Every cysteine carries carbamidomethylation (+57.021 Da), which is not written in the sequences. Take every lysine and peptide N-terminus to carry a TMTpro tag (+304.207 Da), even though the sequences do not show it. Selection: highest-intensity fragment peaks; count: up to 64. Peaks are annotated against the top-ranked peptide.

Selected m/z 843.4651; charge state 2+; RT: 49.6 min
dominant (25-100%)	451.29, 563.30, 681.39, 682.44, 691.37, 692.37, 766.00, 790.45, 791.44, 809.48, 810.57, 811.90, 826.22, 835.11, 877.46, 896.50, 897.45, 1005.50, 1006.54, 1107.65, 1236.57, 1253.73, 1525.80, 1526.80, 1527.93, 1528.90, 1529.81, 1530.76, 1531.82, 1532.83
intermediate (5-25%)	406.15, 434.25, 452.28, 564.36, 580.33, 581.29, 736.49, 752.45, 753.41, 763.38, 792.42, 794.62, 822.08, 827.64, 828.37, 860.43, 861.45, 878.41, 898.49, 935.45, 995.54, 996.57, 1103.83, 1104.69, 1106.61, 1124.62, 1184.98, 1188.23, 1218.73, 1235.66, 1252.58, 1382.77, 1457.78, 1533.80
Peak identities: 451.29 [y(1)+]; 580.33 [y(2)+]; 681.39 [y(3)+]; 752.45 [y(4)+]; 809.48 [y(5)+]; 896.50 [y(6)+]; 995.54 [y(7)+]; 1252.58 [y(9)+]; 434.25 [b(1)+]; 563.30 [b(2)+]; 691.37 [b(3)+]; 790.45 [b(4)+]; 877.46 [b(5)+]; 1005.50 [b(7)+]; 1106.61 [b(8)+]; 1235.66 [b(9)+]; 860.43 [b(5)-NH3+]; 406.15 [a(1)+]; 452.28 [y(1)+ isotope]; 564.36 [b(2)+ isotope]
Proposed sequence: EEQVSGATEK (almost certain, 99%)
Chemical formula: C59[13C]14H122N14[15N]4O26; Error: +1.6 ppm; Matched intensity: 29%; Bonds covered: 9 of 9; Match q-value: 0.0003

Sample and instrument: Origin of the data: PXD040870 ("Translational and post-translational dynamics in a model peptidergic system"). The material is from Rattus norvegicus. Sample details: strain: Sprague Dawley; material: supraoptic nucleus (neuronal cell bodies); group: treatments mixed within TMT plex: control and 48 h water deprivation; fraction: 12. Digestion protease: trypsin. The spectra come from Orbitrap Fusion Lumos, and fragmentation was by CID. MS2 resolution: low (0.5 m/z tolerance).